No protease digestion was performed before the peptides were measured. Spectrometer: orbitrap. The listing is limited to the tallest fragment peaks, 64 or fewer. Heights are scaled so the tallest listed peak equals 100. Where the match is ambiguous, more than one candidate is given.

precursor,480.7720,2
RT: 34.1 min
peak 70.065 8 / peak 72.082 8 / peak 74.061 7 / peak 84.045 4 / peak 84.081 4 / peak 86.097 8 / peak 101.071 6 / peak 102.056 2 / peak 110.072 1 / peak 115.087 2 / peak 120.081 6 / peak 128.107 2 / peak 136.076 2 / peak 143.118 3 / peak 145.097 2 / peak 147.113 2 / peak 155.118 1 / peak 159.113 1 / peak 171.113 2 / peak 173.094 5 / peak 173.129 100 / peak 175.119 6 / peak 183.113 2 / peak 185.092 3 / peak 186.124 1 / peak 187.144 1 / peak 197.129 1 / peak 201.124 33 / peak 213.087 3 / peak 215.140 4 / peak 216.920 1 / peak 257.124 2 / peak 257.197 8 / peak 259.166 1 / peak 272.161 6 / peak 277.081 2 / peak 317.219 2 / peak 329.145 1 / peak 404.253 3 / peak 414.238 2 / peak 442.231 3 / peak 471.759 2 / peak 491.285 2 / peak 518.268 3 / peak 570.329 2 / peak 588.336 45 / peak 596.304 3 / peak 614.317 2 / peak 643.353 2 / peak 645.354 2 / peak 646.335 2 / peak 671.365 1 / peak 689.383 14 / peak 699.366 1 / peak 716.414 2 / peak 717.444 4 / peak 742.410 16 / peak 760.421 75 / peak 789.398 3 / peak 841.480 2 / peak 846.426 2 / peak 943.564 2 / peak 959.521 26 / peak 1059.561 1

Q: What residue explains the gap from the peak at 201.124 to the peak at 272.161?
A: For a gap of 71.037, the match is alanine (A), with residue mass 71.037.

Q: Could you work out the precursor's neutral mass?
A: Evaluating 2 × (m/z − 1.00728) gives 959.529 Da.

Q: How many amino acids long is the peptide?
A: 10 residues long.

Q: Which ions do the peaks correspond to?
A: 147.11 [y1 +K]; 317.22 [y3 +GL]; 404.25 [y4 +S]; 491.29 [y5 +S]; 588.34 [y6 +P]; 689.38 [y7 +T]; 760.42 [y8 +A]; 201.12 [b2 +TV]; 272.16 [b3 +A]; 570.33 [y6-H2O]; 742.41 [y8-H2O]; 841.48 [y9-H2O]; 183.11 [b2-H2O]; 74.06 [a1]; 173.13 [a2]; 143.12 [int(VA-CO)]; 145.10 [int(AT-CO)]; 171.11 [int(VA)]; 173.09 [int(AT)]; 185.09 [int(PS)]; 329.15 [int(PSSG)]; 442.23 [int(PSSGL)]; 70.07 [Imm-P]; 72.08 [Imm-V]; 84.08 [Imm-K-NH3]; 86.10 [Imm-L/I]

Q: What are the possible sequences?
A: TVATPSSGLK
Match confidence: confident

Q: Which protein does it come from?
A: Histone-lysine N-methyltransferase 2A (KMT2A, Q03164), residues 3210 to 3219.

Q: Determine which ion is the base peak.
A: What appears at m/z 173.129 is a2, namely the first 2 residues (TV), charge 1+, minus CO.

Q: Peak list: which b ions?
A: b2 and b3.

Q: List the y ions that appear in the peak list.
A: y1, y3, y4, y5, y6, y7 and y8.